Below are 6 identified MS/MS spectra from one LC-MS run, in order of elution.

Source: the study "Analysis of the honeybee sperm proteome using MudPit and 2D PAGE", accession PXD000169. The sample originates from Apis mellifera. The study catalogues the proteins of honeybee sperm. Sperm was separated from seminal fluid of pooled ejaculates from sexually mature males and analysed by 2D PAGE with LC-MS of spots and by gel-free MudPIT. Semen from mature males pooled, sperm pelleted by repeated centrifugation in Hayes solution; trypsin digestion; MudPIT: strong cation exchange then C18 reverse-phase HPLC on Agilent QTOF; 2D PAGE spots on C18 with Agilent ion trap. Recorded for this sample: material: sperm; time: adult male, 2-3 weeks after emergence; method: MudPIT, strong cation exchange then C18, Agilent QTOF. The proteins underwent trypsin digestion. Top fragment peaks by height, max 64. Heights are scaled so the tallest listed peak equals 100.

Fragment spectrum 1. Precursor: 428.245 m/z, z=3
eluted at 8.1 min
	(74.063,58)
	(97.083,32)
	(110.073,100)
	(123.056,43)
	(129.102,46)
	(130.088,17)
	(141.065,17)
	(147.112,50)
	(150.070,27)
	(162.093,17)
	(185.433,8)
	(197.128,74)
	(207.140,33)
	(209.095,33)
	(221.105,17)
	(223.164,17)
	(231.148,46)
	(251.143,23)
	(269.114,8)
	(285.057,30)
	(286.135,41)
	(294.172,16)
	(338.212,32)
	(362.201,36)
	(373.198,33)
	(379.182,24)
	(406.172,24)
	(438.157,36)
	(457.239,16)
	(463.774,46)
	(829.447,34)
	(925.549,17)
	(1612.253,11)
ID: AGTQHLGKPVFK
Assignment confidence: 0.90
Intensity explained: 32%
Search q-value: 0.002
Stretches of unproven order: A1-Q4, H5-L6, G7-P9, V10-F11
Explained peaks:
	(74.063,58) <none>
	(97.083,32) <none>
	(110.073,100) <H immonium>
	(123.056,43) <none>
	(129.102,46) <y1-H2O>
	(130.088,17) <y1-NH3>
	(141.065,17) <none>
	(147.112,50) <y1>
	(150.070,27) <none>
	(162.093,17) <none>
	(185.433,8) <none>
	(197.128,74) <y3++>
	(207.140,33) <none>
	(209.095,33) <none>
	(221.105,17) <none>
	(223.164,17) <none>
	(231.148,46) <none>
	(251.143,23) <none>
	(269.114,8) <none>
	(285.057,30) <none>
	(286.135,41) <none>
	(294.172,16) <none>
	(338.212,32) <y6++>
	(362.201,36) <none>
	(373.198,33) <none>
	(379.182,24) <none>
	(406.172,24) <none>
	(438.157,36) <none>
	(457.239,16) <none>
	(463.774,46) <none>
	(829.447,34) <none>
	(925.549,17) <y8>
	(1612.253,11) <none>

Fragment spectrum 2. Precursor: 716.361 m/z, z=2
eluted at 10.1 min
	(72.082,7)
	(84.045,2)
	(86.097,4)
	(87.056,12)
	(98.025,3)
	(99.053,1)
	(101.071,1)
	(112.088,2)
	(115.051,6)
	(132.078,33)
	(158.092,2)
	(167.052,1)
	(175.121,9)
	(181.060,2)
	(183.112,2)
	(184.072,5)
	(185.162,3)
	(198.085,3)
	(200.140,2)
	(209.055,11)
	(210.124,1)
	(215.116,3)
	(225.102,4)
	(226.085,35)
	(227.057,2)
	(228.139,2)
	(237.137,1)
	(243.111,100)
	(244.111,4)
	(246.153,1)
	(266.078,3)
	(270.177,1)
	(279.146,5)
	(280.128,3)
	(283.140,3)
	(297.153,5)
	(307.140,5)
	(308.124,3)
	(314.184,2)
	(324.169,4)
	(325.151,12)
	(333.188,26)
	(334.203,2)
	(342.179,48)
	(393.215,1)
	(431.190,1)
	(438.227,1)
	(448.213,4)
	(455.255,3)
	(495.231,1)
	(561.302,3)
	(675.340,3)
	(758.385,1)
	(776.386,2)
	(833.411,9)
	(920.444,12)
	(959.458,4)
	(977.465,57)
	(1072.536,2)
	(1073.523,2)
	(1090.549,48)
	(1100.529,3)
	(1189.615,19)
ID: NQVIGSGTNLDSAR
Assignment confidence: 0.99
Intensity explained: 81%
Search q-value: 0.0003
Stretches of unproven order: N1-Q2
Explained peaks:
	(72.082,7) <V immonium>
	(84.045,2) <Q-NH3 immonium>
	(86.097,4) <L/I immonium>
	(87.056,12) <a1>
	(98.025,3) <none>
	(99.053,1) <none>
	(101.071,1) <Q immonium>
	(112.088,2) <R-NH3 immonium>
	(115.051,6) <none>
	(132.078,33) <none>
	(158.092,2) <y1-NH3>
	(167.052,1) <none>
	(175.121,9) <y1>
	(181.060,2) <none>
	(183.112,2) <none>
	(184.072,5) <none>
	(185.162,3) <none>
	(198.085,3) <none>
	(200.140,2) <internal QV-CO>
	(209.055,11) <none>
	(210.124,1) <none>
	(215.116,3) <a2>
	(225.102,4) <b2-H2O>
	(226.085,35) <b2-NH3>
	(227.057,2) <none>
	(228.139,2) <internal QV>
	(237.137,1) <none>
	(243.111,100) <b2>
	(244.111,4) <b2 13C>
	(246.153,1) <y2>
	(266.078,3) <none>
	(270.177,1) <internal VIG>
	(279.146,5) <none>
	(280.128,3) <none>
	(283.140,3) <none>
	(297.153,5) <none>
	(307.140,5) <none>
	(308.124,3) <none>
	(314.184,2) <a3>
	(324.169,4) <b3-H2O>
	(325.151,12) <b3-NH3>
	(333.188,26) <y3>
	(334.203,2) <none>
	(342.179,48) <b3>
	(393.215,1) <none>
	(431.190,1) <y4-NH3>
	(438.227,1) <b4-NH3>
	(448.213,4) <y4>
	(455.255,3) <b4>
	(495.231,1) <none>
	(561.302,3) <y5>
	(675.340,3) <y6>
	(758.385,1) <y7-H2O>
	(776.386,2) <y7>
	(833.411,9) <y8>
	(920.444,12) <y9>
	(959.458,4) <y10-H2O>
	(977.465,57) <y10>
	(1072.536,2) <y11-H2O>
	(1073.523,2) <y11-NH3>
	(1090.549,48) <y11>
	(1100.529,3) <none>
	(1189.615,19) <y12>

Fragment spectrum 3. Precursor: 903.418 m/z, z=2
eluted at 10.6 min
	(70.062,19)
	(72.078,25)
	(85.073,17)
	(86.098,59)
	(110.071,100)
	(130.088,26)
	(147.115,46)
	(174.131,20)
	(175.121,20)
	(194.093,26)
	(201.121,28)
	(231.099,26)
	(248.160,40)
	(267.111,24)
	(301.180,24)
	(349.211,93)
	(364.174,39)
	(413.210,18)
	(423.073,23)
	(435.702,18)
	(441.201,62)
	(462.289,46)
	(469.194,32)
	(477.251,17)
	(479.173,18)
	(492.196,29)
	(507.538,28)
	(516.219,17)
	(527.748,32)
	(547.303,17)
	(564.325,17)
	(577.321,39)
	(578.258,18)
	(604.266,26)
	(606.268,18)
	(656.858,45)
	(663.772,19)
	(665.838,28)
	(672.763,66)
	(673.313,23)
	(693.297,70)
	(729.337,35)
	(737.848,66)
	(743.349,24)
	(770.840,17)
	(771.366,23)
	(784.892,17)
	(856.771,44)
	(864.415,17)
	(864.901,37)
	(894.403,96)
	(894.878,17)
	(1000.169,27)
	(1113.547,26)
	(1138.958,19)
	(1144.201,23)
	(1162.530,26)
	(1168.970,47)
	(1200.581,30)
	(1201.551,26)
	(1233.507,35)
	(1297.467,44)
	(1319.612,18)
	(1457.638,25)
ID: TTEHHSPYFEDITTK
Assignment confidence: 0.99
Intensity explained: 49%
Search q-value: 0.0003
Stretches of unproven order: T1-E3, P7-E10
Explained peaks:
	(70.062,19) <none>
	(72.078,25) <none>
	(85.073,17) <none>
	(86.098,59) <L/I immonium>
	(110.071,100) <H immonium>
	(130.088,26) <y1-NH3>
	(147.115,46) <y1>
	(174.131,20) <none>
	(175.121,20) <none>
	(194.093,26) <none>
	(201.121,28) <none>
	(231.099,26) <internal TE>
	(248.160,40) <y2>
	(267.111,24) <internal EH>
	(301.180,24) <none>
	(349.211,93) <y3>
	(364.174,39) <none>
	(413.210,18) <none>
	(423.073,23) <none>
	(435.702,18) <none>
	(441.201,62) <none>
	(462.289,46) <y4>
	(469.194,32) <b4>
	(477.251,17) <none>
	(479.173,18) <none>
	(492.196,29) <none>
	(507.538,28) <none>
	(516.219,17) <none>
	(527.748,32) <none>
	(547.303,17) <none>
	(564.325,17) <none>
	(577.321,39) <y5>
	(578.258,18) <none>
	(604.266,26) <none>
	(606.268,18) <b5>
	(656.858,45) <none>
	(663.772,19) <b11-H2O++>
	(665.838,28) <none>
	(672.763,66) <b11++>
	(673.313,23) <none>
	(693.297,70) <b6>
	(729.337,35) <b12++>
	(737.848,66) <y12++>
	(743.349,24) <none>
	(770.840,17) <b13-H2O++>
	(771.366,23) <none>
	(784.892,17) <none>
	(856.771,44) <none>
	(864.415,17) <none>
	(864.901,37) <none>
	(894.403,96) <precursor-H2O++>
	(894.878,17) <precursor-NH3++>
	(1000.169,27) <none>
	(1113.547,26) <y9>
	(1138.958,19) <none>
	(1144.201,23) <none>
	(1162.530,26) <none>
	(1168.970,47) <none>
	(1200.581,30) <y10>
	(1201.551,26) <none>
	(1233.507,35) <none>
	(1297.467,44) <none>
	(1319.612,18) <y11-H2O>
	(1457.638,25) <b12>

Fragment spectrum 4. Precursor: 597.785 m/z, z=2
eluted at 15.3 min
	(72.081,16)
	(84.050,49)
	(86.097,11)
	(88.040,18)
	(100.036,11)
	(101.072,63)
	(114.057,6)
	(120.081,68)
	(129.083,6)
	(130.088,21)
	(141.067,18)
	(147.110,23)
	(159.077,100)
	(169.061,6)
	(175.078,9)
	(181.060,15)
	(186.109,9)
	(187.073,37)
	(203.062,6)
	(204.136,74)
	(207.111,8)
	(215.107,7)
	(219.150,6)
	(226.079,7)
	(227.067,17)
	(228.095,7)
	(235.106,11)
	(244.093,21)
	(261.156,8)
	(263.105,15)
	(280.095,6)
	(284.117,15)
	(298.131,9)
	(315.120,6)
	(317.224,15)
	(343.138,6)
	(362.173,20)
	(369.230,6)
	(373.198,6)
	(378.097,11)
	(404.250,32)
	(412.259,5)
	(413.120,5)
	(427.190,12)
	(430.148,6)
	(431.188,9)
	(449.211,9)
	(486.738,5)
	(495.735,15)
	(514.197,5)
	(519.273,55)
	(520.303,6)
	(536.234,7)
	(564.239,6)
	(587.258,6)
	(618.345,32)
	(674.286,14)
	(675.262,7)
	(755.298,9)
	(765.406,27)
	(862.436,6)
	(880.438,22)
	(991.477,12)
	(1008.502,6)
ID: DAQDFVDSIGK
Assignment confidence: 0.99
Intensity explained: 69%
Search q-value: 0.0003
Stretches of unproven order: D1-A2
Explained peaks:
	(72.081,16) <V immonium>
	(84.050,49) <none>
	(86.097,11) <L/I immonium>
	(88.040,18) <a1>
	(100.036,11) <none>
	(101.072,63) <Q immonium>
	(114.057,6) <none>
	(120.081,68) <F immonium>
	(129.083,6) <none>
	(130.088,21) <y1-NH3>
	(141.067,18) <none>
	(147.110,23) <y1>
	(159.077,100) <a2>
	(169.061,6) <b2-H2O>
	(175.078,9) <none>
	(181.060,15) <none>
	(186.109,9) <none>
	(187.073,37) <b2>
	(203.062,6) <internal DS>
	(204.136,74) <y2>
	(207.111,8) <none>
	(215.107,7) <none>
	(219.150,6) <none>
	(226.079,7) <none>
	(227.067,17) <none>
	(228.095,7) <none>
	(235.106,11) <internal DF-CO>
	(244.093,21) <internal QD>
	(261.156,8) <none>
	(263.105,15) <internal DF>
	(280.095,6) <none>
	(284.117,15) <none>
	(298.131,9) <none>
	(315.120,6) <b3>
	(317.224,15) <y3>
	(343.138,6) <none>
	(362.173,20) <internal DFV>
	(369.230,6) <none>
	(373.198,6) <none>
	(378.097,11) <none>
	(404.250,32) <y4>
	(412.259,5) <none>
	(413.120,5) <b4-NH3>
	(427.190,12) <none>
	(430.148,6) <b4>
	(431.188,9) <none>
	(449.211,9) <none>
	(486.738,5) <none>
	(495.735,15) <y9-H2O++>
	(514.197,5) <none>
	(519.273,55) <y5>
	(520.303,6) <none>
	(536.234,7) <none>
	(564.239,6) <none>
	(587.258,6) <none>
	(618.345,32) <y6>
	(674.286,14) <none>
	(675.262,7) <none>
	(755.298,9) <none>
	(765.406,27) <y7>
	(862.436,6) <y8-H2O>
	(880.438,22) <y8>
	(991.477,12) <y9-NH3>
	(1008.502,6) <y9>

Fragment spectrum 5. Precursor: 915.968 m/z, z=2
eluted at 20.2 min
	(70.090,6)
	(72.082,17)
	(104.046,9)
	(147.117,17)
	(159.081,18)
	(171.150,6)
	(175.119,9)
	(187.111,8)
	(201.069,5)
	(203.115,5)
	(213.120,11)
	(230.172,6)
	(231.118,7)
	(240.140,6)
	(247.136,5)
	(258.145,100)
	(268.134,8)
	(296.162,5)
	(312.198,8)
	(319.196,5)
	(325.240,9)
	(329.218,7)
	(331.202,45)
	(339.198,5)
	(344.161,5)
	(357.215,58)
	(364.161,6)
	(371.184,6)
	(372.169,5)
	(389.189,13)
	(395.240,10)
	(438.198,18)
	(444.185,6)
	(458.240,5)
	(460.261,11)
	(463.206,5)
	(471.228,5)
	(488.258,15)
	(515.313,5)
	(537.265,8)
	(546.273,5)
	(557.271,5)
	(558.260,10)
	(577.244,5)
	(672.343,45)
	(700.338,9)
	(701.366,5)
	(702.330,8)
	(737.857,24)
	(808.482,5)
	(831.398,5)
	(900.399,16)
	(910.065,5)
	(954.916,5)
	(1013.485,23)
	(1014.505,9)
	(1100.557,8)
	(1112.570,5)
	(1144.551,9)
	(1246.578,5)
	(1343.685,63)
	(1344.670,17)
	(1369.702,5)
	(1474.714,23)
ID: SAVVMPGGPEVYEAIPSK
Assignment confidence: 0.90
Intensity explained: 62%
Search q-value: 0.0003
Stretches of unproven order: S1-A2, P6-E13, A14-I15, P16-S17
Explained peaks:
	(70.090,6) <none>
	(72.082,17) <V immonium>
	(104.046,9) <none>
	(147.117,17) <y1>
	(159.081,18) <b2>
	(171.150,6) <none>
	(175.119,9) <none>
	(187.111,8) <none>
	(201.069,5) <none>
	(203.115,5) <none>
	(213.120,11) <none>
	(230.172,6) <none>
	(231.118,7) <internal VM>
	(240.140,6) <b3-H2O>
	(247.136,5) <none>
	(258.145,100) <b3>
	(268.134,8) <none>
	(296.162,5) <none>
	(312.198,8) <none>
	(319.196,5) <none>
	(325.240,9) <none>
	(329.218,7) <a4>
	(331.202,45) <y3>
	(339.198,5) <b4-H2O>
	(344.161,5) <none>
	(357.215,58) <b4>
	(364.161,6) <none>
	(371.184,6) <none>
	(372.169,5) <none>
	(389.189,13) <none>
	(395.240,10) <none>
	(438.198,18) <internal PGGPE>
	(444.185,6) <none>
	(458.240,5) <none>
	(460.261,11) <a5>
	(463.206,5) <none>
	(471.228,5) <none>
	(488.258,15) <b5>
	(515.313,5) <y5>
	(537.265,8) <internal PGGPEV>
	(546.273,5) <none>
	(557.271,5) <none>
	(558.260,10) <none>
	(577.244,5) <none>
	(672.343,45) <y13++>
	(700.338,9) <none>
	(701.366,5) <none>
	(702.330,8) <none>
	(737.857,24) <y14++>
	(808.482,5) <none>
	(831.398,5) <none>
	(900.399,16) <none>
	(910.065,5) <none>
	(954.916,5) <none>
	(1013.485,23) <none>
	(1014.505,9) <none>
	(1100.557,8) <none>
	(1112.570,5) <none>
	(1144.551,9) <none>
	(1246.578,5) <none>
	(1343.685,63) <y13>
	(1344.670,17) <y13 13C>
	(1369.702,5) <none>
	(1474.714,23) <y14>

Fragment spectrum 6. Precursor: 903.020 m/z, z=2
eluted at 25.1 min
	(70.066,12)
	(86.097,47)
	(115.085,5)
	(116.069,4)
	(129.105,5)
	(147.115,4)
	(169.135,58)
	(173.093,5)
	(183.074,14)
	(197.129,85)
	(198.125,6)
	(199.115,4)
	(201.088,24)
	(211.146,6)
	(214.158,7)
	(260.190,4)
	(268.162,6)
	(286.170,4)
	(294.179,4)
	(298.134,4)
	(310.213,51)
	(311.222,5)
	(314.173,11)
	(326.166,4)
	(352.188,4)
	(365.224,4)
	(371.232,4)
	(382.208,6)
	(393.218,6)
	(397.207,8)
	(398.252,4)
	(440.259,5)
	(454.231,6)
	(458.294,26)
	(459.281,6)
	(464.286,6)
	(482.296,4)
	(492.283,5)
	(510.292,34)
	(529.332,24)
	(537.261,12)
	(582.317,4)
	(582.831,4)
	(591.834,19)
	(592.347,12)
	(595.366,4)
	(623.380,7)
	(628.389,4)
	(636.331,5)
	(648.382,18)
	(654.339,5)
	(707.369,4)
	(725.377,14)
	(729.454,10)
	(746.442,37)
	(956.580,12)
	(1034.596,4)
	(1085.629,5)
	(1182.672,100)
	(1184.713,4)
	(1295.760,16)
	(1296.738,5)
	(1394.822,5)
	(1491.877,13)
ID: EAIPVLPEGGLTVAPTLK
Assignment confidence: 0.99
Intensity explained: 83%
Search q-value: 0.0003
Stretches of unproven order: E1-A2, G9-L11, P15-T16
Explained peaks:
	(70.066,12) <P immonium>
	(86.097,47) <L/I immonium>
	(115.085,5) <none>
	(116.069,4) <none>
	(129.105,5) <y1-H2O>
	(147.115,4) <y1>
	(169.135,58) <internal PV-CO>
	(173.093,5) <a2>
	(183.074,14) <b2-H2O>
	(197.129,85) <internal PV>
	(198.125,6) <none>
	(199.115,4) <none>
	(201.088,24) <b2>
	(211.146,6) <internal IP>
	(214.158,7) <none>
	(260.190,4) <y2>
	(268.162,6) <internal VAP>
	(286.170,4) <a3>
	(294.179,4) <none>
	(298.134,4) <none>
	(310.213,51) <internal IPV>
	(311.222,5) <internal IPV 13C>
	(314.173,11) <b3>
	(326.166,4) <none>
	(352.188,4) <none>
	(365.224,4) <none>
	(371.232,4) <internal GLTV>
	(382.208,6) <none>
	(393.218,6) <b4-H2O>
	(397.207,8) <internal LPEG>
	(398.252,4) <none>
	(440.259,5) <none>
	(454.231,6) <internal PEGGL>
	(458.294,26) <y4>
	(459.281,6) <none>
	(464.286,6) <none>
	(482.296,4) <a5>
	(492.283,5) <b5-H2O>
	(510.292,34) <b5>
	(529.332,24) <y5>
	(537.261,12) <none>
	(582.317,4) <none>
	(582.831,4) <y12-H2O++>
	(591.834,19) <y12++>
	(592.347,12) <none>
	(595.366,4) <none>
	(623.380,7) <b6>
	(628.389,4) <y6>
	(636.331,5) <none>
	(648.382,18) <y13++>
	(654.339,5) <none>
	(707.369,4) <none>
	(725.377,14) <none>
	(729.454,10) <y7>
	(746.442,37) <y15++>
	(956.580,12) <y10>
	(1034.596,4) <none>
	(1085.629,5) <y11>
	(1182.672,100) <y12>
	(1184.713,4) <none>
	(1295.760,16) <y13>
	(1296.738,5) <none>
	(1394.822,5) <y14>
	(1491.877,13) <y15>